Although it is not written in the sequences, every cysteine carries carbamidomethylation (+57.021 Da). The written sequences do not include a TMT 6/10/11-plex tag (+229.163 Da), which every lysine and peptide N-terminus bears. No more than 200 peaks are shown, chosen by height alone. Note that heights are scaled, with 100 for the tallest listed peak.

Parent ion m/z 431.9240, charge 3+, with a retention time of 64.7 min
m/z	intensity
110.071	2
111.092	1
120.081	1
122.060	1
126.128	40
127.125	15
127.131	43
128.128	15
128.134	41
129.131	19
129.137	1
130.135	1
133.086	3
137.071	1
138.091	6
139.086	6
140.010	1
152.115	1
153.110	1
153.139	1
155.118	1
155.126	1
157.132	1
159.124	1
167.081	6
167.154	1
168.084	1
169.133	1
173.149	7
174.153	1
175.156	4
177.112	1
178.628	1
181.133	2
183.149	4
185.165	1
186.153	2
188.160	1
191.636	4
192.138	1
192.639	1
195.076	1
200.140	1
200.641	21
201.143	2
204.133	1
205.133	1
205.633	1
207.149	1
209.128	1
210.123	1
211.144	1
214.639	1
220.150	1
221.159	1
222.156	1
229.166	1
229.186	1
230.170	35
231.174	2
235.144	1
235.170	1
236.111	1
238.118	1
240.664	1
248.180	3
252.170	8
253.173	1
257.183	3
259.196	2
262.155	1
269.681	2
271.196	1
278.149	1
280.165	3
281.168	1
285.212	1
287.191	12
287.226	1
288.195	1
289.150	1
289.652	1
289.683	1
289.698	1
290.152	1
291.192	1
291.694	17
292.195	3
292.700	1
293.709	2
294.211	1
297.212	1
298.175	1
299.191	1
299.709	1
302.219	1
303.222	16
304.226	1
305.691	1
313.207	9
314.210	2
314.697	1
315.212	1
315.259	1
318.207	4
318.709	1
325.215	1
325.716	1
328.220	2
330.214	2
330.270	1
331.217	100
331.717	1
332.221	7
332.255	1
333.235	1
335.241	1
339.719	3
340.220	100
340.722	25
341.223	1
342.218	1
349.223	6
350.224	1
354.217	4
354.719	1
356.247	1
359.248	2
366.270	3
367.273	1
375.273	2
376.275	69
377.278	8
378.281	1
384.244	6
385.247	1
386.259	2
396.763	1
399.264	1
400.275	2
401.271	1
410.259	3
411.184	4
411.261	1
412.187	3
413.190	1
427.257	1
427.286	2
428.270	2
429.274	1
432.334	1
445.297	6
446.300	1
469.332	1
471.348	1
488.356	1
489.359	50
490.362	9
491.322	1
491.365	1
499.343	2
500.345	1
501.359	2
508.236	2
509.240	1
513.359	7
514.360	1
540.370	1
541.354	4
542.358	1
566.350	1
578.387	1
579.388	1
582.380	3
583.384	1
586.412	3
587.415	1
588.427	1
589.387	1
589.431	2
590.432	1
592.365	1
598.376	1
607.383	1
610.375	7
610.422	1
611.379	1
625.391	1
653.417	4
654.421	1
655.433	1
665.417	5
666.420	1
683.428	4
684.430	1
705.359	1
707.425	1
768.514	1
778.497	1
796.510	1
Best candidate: TPIS(ph)PLK 0.95
PTMs: phosphorylation on S4
Molecular formula: C51[13C]8H103N10[15N]2O17P
Precursor error: -0.7 ppm
Explained intensity: 57%
Cleavages seen: 6 of 6
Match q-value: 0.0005
Explained peaks:
- 126.128: reporter ion
- 127.125: reporter ion
- 127.131: reporter ion
- 128.128: reporter ion
- 128.134: reporter ion
- 129.131: reporter ion
- 129.137: reporter ion
- 130.135: reporter ion
- 183.149: internal PI-CO
- 211.144: internal PI
- 230.170: whole tag
- 231.174: whole tag 13C
- 293.709: y3++
- 294.211: y3++ 13C
- 303.222: a1+
- 304.226: a1+ 13C
- 328.220: y4-H3PO4++
- 331.217: b1+
- 332.221: b1+ 13C
- 359.248: y1-NH3+
- 376.275: y1+
- 377.278: y1+ 13C
- 378.281: y1+ 13C2
- 399.264: p-H3PO4+++
- 400.275: a2+
- 410.259: b2-H2O+
- 411.261: b2-H2O+ 13C
- 428.270: b2+
- 429.274: b2+ 13C
- 471.348: y2-H2O+
- 489.359: y2+
- 490.362: y2+ 13C
- 491.365: y2+ 13C2
- 513.359: a3+
- 514.360: a3+ 13C
- 541.354: b3+
- 542.358: b3+ 13C
- 586.412: y3+
- 587.415: y3+ 13C
- 610.375: b4-H3PO4+
- 611.379: b4-H3PO4+ 13C
- 655.433: y4-H3PO4+
- 707.425: b5-H3PO4+
- 768.514: y5-H3PO4+

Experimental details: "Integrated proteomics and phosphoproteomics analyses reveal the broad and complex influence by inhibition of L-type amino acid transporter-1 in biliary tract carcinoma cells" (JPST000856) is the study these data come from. The biological source of the sample is Homo sapiens. The sample: strain: HuCCT1; material: biliary tract cancer cells; extract: IMAC phosphopeptide enrichment. Proteolysis was carried out with trypsin. Spectrometer: Q Exactive.